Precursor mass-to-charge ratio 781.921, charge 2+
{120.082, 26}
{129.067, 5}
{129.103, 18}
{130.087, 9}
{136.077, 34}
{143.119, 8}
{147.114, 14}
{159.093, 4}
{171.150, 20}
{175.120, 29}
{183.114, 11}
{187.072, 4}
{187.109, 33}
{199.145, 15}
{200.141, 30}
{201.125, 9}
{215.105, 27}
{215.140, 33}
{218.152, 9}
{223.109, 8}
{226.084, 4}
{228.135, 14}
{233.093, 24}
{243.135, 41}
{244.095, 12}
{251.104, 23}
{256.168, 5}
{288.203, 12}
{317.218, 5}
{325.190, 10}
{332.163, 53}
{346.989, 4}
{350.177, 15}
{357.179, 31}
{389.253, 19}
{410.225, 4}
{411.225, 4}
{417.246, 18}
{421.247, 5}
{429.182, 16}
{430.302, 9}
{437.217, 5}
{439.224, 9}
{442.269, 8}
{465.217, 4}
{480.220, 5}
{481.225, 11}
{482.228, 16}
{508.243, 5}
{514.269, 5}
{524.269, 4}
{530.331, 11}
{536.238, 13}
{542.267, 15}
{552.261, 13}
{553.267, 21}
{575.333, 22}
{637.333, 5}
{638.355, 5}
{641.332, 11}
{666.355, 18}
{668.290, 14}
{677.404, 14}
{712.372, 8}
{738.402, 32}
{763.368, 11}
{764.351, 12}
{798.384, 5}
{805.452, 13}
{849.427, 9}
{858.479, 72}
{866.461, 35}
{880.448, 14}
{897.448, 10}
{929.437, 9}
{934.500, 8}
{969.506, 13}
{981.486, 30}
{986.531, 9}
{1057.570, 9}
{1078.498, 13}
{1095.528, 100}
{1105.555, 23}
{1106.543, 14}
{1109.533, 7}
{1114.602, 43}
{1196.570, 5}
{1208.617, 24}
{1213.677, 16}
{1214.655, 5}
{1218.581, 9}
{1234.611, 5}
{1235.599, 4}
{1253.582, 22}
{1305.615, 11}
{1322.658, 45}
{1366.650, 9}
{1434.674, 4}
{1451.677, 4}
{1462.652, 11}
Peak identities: 129.103 is y1-H2O, 130.087 is y1-NH3, 136.077 is immonium Y, 147.114 is y1, 200.141 is y2-H2O, 201.125 is y2-NH3, 218.152 is y2, 223.109 is a2, 228.135 is internal-VGA, 233.093 is b2-H2O, 251.104 is b2, 256.168 is internal-VVG, 317.218 is y3, 332.163 is b3-H2O, 350.177 is b3, 429.182 is internal-PAME, 430.302 is y4, 542.267 is internal-PAMEI, 641.332 is internal-PAMEIV, 858.479 is y8, 969.506 is y9-NH3, 986.531 is y9, 1057.570 is y10, 1114.602 is y11, 1213.677 is y12
Matches:
#1 YSVVGAQPAMEIVAK (prob. 99%)
Explained intensity: 31%; Neutral mass: 1561.827 Da

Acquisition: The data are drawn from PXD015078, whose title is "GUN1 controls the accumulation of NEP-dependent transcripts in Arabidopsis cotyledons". This sample is of Arabidopsis thaliana origin. Sample conditions: strain: Col-0; genotype: wild type; material: seedlings (cotyledons); treatment: lincomycin; time: 6 days after sowing; extract: soluble protein fraction. The proteins were cleaved with trypsin. Spectra from Q Exactive.